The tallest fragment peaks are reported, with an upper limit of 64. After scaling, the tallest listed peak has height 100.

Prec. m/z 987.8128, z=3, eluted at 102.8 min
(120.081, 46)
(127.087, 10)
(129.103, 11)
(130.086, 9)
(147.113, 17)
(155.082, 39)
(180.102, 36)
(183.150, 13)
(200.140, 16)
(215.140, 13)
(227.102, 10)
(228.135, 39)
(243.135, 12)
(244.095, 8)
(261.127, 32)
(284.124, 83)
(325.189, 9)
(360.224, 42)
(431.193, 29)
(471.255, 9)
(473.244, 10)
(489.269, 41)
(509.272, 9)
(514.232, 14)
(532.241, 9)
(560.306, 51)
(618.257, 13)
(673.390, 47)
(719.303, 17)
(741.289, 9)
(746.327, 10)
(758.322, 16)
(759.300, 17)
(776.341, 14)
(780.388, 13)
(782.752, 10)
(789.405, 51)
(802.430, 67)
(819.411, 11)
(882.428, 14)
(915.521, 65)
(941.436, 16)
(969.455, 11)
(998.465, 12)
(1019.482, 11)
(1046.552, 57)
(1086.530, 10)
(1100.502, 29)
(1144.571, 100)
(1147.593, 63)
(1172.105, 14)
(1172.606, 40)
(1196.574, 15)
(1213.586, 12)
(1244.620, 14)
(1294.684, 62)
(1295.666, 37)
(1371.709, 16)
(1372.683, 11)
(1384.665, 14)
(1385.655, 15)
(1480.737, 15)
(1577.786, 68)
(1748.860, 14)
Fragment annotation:
- 147.113: y(1) +K
- 360.224: y(3) +NV
- 489.269: y(4) +E
- 560.306: y(5) +A
- 673.390: y(6) +L
- 802.430: y(7) +E
- 915.521: y(8) +L
- 1046.552: y(9) +M
- 1147.593: y(10) +T
- 1294.684: y(11) +F
- 1480.737: y(13) +GE
- 1577.786: y(14) +P
- 789.405: y(14)(2+)
- 1748.860: y(16) +GN
- 1172.606: y(22)(2+)
- 261.127: b(2) +LM(+15.99)
- 618.257: b(6)
- 719.303: b(7) +T
- 1100.502: b(11)
- 1213.586: b(12) +I
- 1384.665: b(14) +GN
- 129.103: y(1)-H2O
- 130.086: y(1)-NH3
- 471.255: y(4)-H2O
- 780.388: y(14)-H2O(2+)
- 325.189: b(4)-CH4SO
- 758.322: b(8)-H2O
- 759.300: b(8)-NH3
- 1196.574: b(12)-NH3
- 127.087: GP-CO internal
- 155.082: GP internal
- 200.140: IN-CO internal
- 215.140: LE-CO internal
- 228.135: IN internal
- 243.135: LE internal
- 244.095: EN internal
- 284.124: PGE internal
- 431.193: PGEF internal
- 532.241: PGEFT internal
- 120.081: immonium F
Proposed peptide: LM(+15.99)AGDNTGPINIGNPGEFTMLELAENVK
Reliability: 99%
Modifications: oxidation on M2
Precursor mass error: -3.2 ppm
Matched intensity: 74%
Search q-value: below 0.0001

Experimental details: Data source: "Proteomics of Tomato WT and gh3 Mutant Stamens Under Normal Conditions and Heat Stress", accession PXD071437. The sample derives from Solanum lycopersicum. Proteomes of tomato Micro-Tom wild type and gh3 mutant stamens are compared. Stamens from 10 mm buds were sampled under normal conditions and after 5 days of heat stress. The design tests genotype and heat effects. Sample details: strain: Micro-Tom; material: stamens from 10 mm floral buds. Cleavage enzyme: trypsin. MS/MS acquired on Q Exactive.